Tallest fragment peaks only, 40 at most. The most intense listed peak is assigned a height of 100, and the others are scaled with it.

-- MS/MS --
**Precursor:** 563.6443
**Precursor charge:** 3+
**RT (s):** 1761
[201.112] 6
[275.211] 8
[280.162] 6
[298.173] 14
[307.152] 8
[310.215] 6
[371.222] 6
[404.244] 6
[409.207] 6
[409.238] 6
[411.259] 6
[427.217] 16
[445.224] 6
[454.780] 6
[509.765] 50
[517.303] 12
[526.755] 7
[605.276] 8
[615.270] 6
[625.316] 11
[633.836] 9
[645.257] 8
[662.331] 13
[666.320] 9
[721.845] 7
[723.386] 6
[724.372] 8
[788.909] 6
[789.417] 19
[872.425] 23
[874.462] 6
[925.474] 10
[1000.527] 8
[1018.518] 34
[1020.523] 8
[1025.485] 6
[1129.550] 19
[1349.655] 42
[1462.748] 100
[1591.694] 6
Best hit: IILTTEPMKEEEKK, 90%
PTMs: none
Chemical formula: C74H129N17O25S
Precursor mass error: +2.6 ppm
Share of listed intensity explained: 54%
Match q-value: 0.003
Neutral mass: 1687.911 Da
Peak identities:
1462.75: y12
509.77: y8²⁺
1349.66: y11
1018.52: y8
1129.55: y9-H2O
662.33: y5
666.32: y11-H2O²⁺
1000.53: y8-H2O
275.21: y2
404.24: y3
445.22: internal LTTE

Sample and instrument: Recorded for this sample: extract: PBS wash with protease inhibitors. Digestion: trypsin. Acquisition instrument: timsTOF Pro.